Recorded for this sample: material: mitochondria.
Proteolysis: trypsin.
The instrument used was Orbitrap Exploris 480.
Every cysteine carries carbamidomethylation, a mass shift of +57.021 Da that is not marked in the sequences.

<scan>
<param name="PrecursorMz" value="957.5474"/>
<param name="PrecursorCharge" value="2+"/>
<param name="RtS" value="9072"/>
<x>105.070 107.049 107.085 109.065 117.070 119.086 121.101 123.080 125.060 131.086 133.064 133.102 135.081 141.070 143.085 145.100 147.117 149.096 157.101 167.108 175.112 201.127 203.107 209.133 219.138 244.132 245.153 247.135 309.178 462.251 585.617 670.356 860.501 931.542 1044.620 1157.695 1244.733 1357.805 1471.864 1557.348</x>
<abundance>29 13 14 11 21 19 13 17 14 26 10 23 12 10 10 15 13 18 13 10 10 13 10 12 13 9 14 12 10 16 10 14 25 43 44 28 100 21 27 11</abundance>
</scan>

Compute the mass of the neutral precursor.
The calculation (m/z − 1.00728) × 2 returns 1913.080 Da.

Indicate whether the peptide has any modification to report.
No, none to report.

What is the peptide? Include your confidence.
VSGAQNLSLLATALIWTR, high

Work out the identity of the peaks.
b(3) (244.132), y(3) (462.251), b(7) (670.356), y(7) (860.501), y(8) (931.542), y(9) (1044.620), y(10) (1157.695), y(11) (1244.733), y(12) (1357.805), y(13) (1471.864)

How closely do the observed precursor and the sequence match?
m/z (calc) = 957.5440; error = +3.6 ppm.

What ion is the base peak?
m/z 1244.733: y(11), the last 11 residues (SLLATALIWTR), charge 1+.

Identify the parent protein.
Mitochondrial pyruvate carrier 3 (MPC3, P53311), residues 49 to 66.

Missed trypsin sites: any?
None.